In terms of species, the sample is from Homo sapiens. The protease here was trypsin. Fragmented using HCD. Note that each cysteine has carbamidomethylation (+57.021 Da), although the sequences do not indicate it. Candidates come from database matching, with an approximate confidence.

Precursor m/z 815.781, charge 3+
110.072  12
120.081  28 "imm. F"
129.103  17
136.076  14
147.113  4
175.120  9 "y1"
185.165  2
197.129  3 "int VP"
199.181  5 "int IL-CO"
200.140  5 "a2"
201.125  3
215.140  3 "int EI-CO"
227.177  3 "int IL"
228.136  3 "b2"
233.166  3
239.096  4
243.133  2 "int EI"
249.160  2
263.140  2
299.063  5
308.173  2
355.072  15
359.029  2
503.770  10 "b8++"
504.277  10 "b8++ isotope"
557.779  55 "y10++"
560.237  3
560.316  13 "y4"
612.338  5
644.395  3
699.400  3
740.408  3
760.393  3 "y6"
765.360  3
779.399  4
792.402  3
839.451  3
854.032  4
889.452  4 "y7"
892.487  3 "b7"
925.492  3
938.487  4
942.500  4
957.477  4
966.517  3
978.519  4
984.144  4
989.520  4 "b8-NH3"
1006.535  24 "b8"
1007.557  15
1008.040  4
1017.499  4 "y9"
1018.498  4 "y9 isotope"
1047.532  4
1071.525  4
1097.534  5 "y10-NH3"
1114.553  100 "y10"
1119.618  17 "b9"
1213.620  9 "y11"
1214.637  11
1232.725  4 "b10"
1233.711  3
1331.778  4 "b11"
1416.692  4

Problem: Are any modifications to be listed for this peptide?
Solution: No, none.

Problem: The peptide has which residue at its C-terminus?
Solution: R (arginine).

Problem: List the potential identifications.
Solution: NLKEIFFNILVPGAEEAQKER
Posterior probability: 0.99